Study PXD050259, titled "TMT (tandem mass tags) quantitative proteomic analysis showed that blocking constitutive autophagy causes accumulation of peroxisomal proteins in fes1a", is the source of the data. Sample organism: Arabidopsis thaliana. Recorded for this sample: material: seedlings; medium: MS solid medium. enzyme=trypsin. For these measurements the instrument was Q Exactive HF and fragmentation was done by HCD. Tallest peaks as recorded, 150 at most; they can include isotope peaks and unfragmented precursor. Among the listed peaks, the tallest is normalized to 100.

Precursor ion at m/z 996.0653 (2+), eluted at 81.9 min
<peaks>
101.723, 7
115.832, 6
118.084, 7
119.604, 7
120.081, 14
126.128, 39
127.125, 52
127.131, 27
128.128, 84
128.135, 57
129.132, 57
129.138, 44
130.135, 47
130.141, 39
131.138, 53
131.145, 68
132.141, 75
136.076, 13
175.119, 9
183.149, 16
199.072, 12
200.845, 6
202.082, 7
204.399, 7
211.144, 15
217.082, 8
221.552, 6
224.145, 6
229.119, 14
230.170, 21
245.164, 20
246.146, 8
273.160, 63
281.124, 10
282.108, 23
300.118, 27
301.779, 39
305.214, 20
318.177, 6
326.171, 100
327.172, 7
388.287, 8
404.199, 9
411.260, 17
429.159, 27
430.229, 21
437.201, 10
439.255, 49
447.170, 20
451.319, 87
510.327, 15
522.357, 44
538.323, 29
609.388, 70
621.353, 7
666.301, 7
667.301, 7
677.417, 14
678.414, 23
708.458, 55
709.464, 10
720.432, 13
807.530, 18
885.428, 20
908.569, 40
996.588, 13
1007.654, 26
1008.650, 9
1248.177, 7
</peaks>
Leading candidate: (ac)-TSSEPLDLVVTVVSAK(tmtpro)
Estimated confidence: 99%
Modified residues: acetylation on the N-terminus and a TMTpro tag on K16; Calculated monoisotopic mass: 1990.1159 Da; Intensity explained: 71%; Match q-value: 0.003; Observed mass: 1990.116 Da; Residues the ladder does not order: T1-E4, P5-L8
Interpreted peaks: int. PLD (326.171), y1+ (451.319), reporter (128.128), reporter (132.141), y3+ (609.388), reporter (131.145), reporter (129.132), reporter (128.135), y4+ (708.458), reporter (131.138), reporter (127.125), int. PLDL (439.255), reporter (130.135), y2+ (522.357), reporter (129.138), y6+ (908.569), reporter (126.128), reporter (130.141), int. PLDLV (538.323), b3-H2O+ (300.118), reporter (127.131), b4-H2O+ (429.159), y7+ (1007.654), b8+ (885.428), b4+ (447.170), intact tag (305.214), y5+ (807.530), y4+ 13C (709.464), y7+ 13C (1008.650), int. PLD 13C (327.172)